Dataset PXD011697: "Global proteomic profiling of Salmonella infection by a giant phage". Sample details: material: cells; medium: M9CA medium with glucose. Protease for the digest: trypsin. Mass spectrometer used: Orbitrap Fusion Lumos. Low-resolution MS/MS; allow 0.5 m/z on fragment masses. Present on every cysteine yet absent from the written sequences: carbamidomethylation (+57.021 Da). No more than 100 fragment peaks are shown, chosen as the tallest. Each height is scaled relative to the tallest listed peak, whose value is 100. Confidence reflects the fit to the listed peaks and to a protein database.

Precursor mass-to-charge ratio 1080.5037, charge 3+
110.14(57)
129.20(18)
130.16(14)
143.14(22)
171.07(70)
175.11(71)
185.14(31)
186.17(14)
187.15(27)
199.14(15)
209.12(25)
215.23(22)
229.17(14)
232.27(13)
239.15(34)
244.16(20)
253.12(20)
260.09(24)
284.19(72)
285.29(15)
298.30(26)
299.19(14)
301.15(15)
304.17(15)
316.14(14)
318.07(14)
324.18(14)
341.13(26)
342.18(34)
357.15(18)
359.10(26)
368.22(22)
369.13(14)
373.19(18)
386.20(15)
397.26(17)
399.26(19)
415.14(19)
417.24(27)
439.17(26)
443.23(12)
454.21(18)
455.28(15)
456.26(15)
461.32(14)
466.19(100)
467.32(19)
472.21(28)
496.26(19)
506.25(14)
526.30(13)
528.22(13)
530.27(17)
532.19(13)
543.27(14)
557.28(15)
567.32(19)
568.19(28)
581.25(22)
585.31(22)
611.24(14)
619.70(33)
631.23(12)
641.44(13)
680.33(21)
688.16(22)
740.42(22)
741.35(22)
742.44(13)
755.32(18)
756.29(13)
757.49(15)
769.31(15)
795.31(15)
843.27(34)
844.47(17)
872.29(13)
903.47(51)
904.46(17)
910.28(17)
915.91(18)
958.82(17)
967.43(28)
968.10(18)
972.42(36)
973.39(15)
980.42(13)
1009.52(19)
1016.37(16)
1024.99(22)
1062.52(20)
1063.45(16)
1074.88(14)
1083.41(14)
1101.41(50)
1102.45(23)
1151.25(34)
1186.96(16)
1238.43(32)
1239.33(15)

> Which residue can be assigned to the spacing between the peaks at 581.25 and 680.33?
The two peaks differ by 99.08; this matches valine (V), residue mass 99.07.

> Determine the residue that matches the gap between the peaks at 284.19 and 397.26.
Gap 113.07: leucine or isoleucine (L/I), residue mass 113.08.

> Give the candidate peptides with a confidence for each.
{"VAILDENIAHDDKPGLYHHEEYVDMCR": "99%"}

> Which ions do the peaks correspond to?
mz,ion
466.19,y3
284.19,b3
175.11,y1
171.07,b2
110.14,imm H
903.47,y14²⁺
1101.41,y8
972.42,y7
1151.25,y18²⁺
843.27,y6
619.70,y9²⁺
1238.43,y9
967.43,y15²⁺
1102.45,y8 iso1
581.25,y4
143.14,a2
1024.99,y16²⁺
680.33,y5
467.32,y3 iso1
755.32,b7
397.26,b4
1186.96,y19²⁺
973.39,y7 iso1
1239.33,y9 iso1
1083.41,y8-H2O
318.07,y2-NH3

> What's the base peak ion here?
Assignment for m/z 466.19: y3, i.e. the last 3 residues (MCR), charge 1+.